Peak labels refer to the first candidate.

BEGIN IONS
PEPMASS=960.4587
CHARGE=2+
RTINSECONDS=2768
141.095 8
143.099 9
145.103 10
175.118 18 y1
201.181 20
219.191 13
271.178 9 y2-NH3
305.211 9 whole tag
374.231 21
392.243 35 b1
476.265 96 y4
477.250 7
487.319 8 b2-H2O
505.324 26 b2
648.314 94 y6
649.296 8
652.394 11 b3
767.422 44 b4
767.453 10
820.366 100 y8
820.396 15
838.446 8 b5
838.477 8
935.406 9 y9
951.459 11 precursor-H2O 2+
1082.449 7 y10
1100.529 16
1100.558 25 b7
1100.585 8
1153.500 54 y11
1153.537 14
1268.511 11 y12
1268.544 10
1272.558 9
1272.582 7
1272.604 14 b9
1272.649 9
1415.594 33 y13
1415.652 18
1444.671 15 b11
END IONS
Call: [iTRAQ8plex]-SIFDAFDGDGDGMLR
Chance of being right: 99%
Mods: an iTRAQ 8-plex tag on the N-terminus
Theoretical neutral mass: 1918.9038 Da
Precursor error: -0.5 ppm
Explained intensity: 74%
Bond coverage: 10 of 14
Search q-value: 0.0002
Observed mass: 1918.903 Da
Order not fixed by the main ion series: G8-D9, G10-D11, G12-L14

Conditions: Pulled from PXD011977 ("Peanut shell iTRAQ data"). Sample source (organism): Arachis hypogaea. The sample: run type: fraction series; material: shell; extract: high-pH reversed-phase peptide fraction; itraq channels: mixed treatment conditions. Enzyme: trypsin. Measured on TripleTOF 5600.